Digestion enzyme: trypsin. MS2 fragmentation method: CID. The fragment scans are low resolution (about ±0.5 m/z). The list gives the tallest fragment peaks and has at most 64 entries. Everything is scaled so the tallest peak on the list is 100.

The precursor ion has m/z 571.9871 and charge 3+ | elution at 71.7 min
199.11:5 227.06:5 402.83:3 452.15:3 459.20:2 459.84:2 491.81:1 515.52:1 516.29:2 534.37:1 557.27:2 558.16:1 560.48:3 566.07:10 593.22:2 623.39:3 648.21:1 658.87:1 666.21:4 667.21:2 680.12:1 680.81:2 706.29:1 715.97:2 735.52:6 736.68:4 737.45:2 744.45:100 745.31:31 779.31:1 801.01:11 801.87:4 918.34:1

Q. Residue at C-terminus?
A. Arginine, i.e. R.

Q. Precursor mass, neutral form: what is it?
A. Multiplying (m/z − 1.00728) by 3 gives a neutral mass of 1712.939 Da.

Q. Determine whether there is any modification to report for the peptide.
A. No, none.

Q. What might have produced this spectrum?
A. QLLNCLHIITLYNR (confidence 99%)

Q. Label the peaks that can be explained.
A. 402.83 -> b7-H2O^2, 566.07 -> prec-H2O^3, 666.21 -> y5, 667.21 -> y5 isotope

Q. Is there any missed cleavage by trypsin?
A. It has none.